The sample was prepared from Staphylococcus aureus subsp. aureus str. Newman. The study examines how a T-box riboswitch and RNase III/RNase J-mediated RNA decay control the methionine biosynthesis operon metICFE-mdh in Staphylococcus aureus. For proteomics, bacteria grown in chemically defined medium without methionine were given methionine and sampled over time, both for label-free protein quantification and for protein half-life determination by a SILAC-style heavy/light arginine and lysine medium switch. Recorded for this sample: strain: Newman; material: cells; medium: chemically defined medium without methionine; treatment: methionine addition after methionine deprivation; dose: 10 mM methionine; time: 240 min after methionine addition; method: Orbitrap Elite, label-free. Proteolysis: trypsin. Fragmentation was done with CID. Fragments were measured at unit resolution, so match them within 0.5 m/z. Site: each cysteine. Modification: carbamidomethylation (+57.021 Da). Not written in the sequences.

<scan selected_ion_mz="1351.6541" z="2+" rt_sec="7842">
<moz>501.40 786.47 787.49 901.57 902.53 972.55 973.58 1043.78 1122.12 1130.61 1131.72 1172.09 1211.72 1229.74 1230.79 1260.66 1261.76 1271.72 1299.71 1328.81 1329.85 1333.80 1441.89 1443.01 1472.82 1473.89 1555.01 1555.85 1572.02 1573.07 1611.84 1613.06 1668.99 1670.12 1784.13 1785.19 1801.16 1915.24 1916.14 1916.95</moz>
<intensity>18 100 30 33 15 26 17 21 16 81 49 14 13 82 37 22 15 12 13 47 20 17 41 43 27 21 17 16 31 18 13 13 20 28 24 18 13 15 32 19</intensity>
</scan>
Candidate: NMITGAAQMDGGILVVSAADGPMPQTR as its M+1 isotope (prob. 0.35); alternatively N[Deamidated]MITGAAQMDGGILVVSAADGPMPQTR (prob. 0.25); alternatively NMITGAAQ[Deamidated]MDGGILVVSAADGPMPQTR (prob. 0.20); alternatively other (prob. 0.20)
Species: Staphylococcus aureus | Neutral mass: 2701.294 Da (M+1 peak)
Ions assigned under the best match:
y4	501.40
y7	786.47
y8	901.57
y8 isotope	902.53
y9	972.55
y9 isotope	973.58
y10	1043.78
y11	1130.61
y11 isotope	1131.72
y24^2	1172.09
y12-H2O	1211.72
y12	1229.74
y12 isotope	1230.79
b13	1260.66
b13 isotope	1261.76
y13	1328.81
y13 isotope	1329.85
y14	1441.89
y14 isotope	1443.01
b15	1472.82
b15 isotope	1473.89
y15	1555.01
y15 isotope	1555.85
b16	1572.02
b16 isotope	1573.07
y16	1611.84
y17	1668.99
y18	1784.13
y18 isotope	1785.19
b19	1801.16
y19	1915.24
b20	1916.14
b20 isotope	1916.95